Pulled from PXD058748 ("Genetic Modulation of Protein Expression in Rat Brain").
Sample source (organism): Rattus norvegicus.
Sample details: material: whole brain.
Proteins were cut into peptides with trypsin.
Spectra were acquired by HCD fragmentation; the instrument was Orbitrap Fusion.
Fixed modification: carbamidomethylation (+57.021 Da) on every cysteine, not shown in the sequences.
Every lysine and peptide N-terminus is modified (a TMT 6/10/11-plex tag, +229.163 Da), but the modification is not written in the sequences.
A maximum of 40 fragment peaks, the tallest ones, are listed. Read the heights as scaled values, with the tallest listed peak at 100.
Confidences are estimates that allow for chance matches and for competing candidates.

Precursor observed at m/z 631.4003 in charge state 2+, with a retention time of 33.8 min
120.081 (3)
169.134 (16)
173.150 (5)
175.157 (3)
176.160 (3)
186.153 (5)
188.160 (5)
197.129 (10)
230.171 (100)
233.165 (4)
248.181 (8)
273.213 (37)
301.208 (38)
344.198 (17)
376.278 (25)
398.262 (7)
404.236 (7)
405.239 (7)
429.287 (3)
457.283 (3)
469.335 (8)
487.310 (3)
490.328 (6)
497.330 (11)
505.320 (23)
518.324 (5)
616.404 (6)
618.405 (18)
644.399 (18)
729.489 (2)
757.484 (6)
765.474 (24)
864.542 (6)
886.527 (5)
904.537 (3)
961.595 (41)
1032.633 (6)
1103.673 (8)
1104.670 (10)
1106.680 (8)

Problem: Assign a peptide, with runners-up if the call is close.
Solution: APVFIEK
ID confidence: firm

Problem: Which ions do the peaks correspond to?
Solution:
imm(F) 120.081
internal-PV-CO 169.134
internal-PV 197.129
whole tag 230.171
a1 273.213
b1 301.208
internal-PVF 344.198
y1 376.278
b2 398.262
internal-PVFI 457.283
a3 469.335
y2-H2O 487.310
b3 497.330
y2 505.320
a4 616.404
y3 618.405
b4 644.399
a5 729.489
b5 757.484
y4 765.474
y5 864.542
b6 886.527
y6 961.595